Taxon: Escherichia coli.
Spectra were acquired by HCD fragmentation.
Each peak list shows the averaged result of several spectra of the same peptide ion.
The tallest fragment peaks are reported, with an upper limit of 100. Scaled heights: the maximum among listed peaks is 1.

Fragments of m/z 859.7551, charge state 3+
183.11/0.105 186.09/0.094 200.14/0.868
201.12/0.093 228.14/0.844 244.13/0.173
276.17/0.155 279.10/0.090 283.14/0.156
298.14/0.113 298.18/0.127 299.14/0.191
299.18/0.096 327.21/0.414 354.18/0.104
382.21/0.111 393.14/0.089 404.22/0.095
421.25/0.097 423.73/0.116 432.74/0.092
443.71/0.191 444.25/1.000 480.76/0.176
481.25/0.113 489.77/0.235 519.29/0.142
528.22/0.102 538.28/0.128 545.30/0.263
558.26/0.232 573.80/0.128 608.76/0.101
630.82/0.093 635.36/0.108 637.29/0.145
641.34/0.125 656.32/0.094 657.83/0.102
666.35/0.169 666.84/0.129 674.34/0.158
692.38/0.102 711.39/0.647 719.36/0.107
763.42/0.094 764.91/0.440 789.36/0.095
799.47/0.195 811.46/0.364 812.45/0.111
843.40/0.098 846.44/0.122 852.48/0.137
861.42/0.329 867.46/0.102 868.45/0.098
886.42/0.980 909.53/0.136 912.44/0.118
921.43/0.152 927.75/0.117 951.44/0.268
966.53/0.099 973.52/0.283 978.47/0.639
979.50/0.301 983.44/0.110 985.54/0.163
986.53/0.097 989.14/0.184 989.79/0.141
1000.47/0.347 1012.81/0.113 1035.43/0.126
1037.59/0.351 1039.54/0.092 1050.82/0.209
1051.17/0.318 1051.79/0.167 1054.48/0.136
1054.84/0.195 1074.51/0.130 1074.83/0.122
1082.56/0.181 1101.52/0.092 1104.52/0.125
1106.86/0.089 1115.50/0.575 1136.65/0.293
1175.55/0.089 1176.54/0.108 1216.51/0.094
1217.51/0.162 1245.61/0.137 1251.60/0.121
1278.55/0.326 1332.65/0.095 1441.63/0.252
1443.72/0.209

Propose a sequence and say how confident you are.
NIVPKEWVAVYYDNPDETPAEK
Confidence: 99%
Alternatives: -

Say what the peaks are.
y4 = 444.25, y5 +T = 545.30, y6 +E = 674.34, y7 +D = 789.36, y8 +P = 886.42, y8^2+ = 443.71, y9 +N = 1000.47, y10 +D = 1115.50, y10^2+ = 558.26, y11 +Y = 1278.55, y12 +Y = 1441.63, y20^2+ = 1175.55, b2 +NI = 228.14, b3 +V = 327.21, b7 = 867.46, b8 +V = 966.53, b9 +A = 1037.59, b9^2+ = 519.29, b10 +V = 1136.65, b14^2+ = 846.44, y6-H2O = 656.32, y9-NH3 = 983.44, b11-H2O^2+ = 641.34, a2 = 200.14, internal PAE = 298.14, internal YDN = 393.14, internal PKEWVA = 711.39

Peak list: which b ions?
b2, b3, b7, b8, b9, b10 and b14.

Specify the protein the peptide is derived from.
DNA gyrase inhibitor (sbmC, P33012), residues 41 to 62.